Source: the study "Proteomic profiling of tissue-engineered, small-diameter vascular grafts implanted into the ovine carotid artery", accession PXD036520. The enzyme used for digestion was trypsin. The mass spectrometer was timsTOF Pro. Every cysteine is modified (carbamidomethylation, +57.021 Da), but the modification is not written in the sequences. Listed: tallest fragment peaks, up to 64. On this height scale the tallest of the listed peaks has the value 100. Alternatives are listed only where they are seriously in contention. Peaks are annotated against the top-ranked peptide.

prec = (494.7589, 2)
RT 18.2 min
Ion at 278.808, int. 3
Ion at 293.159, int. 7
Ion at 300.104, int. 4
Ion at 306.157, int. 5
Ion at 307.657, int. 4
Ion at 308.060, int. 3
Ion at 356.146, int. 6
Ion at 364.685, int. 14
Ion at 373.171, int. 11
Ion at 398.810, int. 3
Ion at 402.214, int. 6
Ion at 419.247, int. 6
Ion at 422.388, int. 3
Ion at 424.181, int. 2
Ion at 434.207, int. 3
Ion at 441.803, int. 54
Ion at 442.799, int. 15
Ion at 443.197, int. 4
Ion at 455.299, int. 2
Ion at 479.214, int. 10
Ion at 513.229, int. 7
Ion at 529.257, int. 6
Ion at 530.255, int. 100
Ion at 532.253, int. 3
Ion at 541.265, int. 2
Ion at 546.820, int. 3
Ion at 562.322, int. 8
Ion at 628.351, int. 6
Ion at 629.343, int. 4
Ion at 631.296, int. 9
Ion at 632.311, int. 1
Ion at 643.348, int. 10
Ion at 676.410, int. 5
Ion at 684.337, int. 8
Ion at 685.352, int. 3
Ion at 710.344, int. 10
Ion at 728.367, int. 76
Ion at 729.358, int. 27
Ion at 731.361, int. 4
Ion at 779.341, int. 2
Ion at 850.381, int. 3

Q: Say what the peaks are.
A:
- 530.255: y4
- 631.296: y5 +T
- 728.367: y6 +P
- 364.685: y6^2
- 685.352: b6
- 513.229: y4-17
- 710.344: y6-18
- 356.146: internal-PEE

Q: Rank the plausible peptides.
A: FLPTPEER
Chance of being right: 0.98
Other possibilities: none found

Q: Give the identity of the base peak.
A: m/z 530.255 is due to y4, that is, the last 4 residues (PEER), charge 1+.

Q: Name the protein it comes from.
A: A kinase-anchoring proteins AKAP-5 and AKAP-12 calmodulin (CaM)-binding domain-containing protein (JEQ12_018936, A0A836AAT2), residues 1289 to 1296 (other genes whose proteins hold it: 1).

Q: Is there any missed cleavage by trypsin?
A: No missed cleavages.